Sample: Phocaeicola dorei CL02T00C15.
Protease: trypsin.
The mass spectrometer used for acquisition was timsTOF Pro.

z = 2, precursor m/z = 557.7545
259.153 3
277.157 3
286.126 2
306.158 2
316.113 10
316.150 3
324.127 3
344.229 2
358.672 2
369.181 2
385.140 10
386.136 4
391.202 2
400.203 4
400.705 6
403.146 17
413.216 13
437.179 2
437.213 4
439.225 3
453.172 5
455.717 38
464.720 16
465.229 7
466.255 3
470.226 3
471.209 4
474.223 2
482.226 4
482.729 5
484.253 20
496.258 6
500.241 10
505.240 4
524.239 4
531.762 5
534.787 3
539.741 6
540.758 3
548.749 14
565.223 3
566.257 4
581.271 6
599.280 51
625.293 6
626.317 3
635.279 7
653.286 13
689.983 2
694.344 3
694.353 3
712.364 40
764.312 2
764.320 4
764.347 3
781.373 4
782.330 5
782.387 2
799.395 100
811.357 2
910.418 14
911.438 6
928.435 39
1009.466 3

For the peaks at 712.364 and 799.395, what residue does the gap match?
Taking the difference yields 87.031, in agreement with serine (S), residue mass 87.032.

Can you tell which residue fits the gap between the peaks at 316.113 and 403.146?
Delta = 87.033; match: serine (S) (residue mass 87.032).

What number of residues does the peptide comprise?
The peptide is 10 residues long.

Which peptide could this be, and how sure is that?
* DAESLDAHEK (confidence 99%)

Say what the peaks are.
b3 316.113
int(SLD) 316.150
b4-H2O 385.140
y7-H2O(2+) 391.202
y7(2+) 400.203
b4 403.146
y3 413.216
int(LDAH) 437.213
int(DAHE) 453.172
y8-H2O(2+) 455.717
y8(2+) 464.720
y4 484.253
y9(2+) 500.241
prec-H2O(2+) 548.749
y5-H2O 581.271
y5 599.280
y6-H2O 694.353
y6 712.364
y7-H2O 781.373
y7 799.395
y8-H2O 910.418
y8 928.435

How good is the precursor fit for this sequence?
Since the calculated m/z is 557.7542, the error works out to +0.6 ppm.

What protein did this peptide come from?
Antibiotic biosynthesis monooxygenase (FSA04_07825, A0A5C6KWI9), residues 58 to 67 (not unique: other genes encoding it, 1).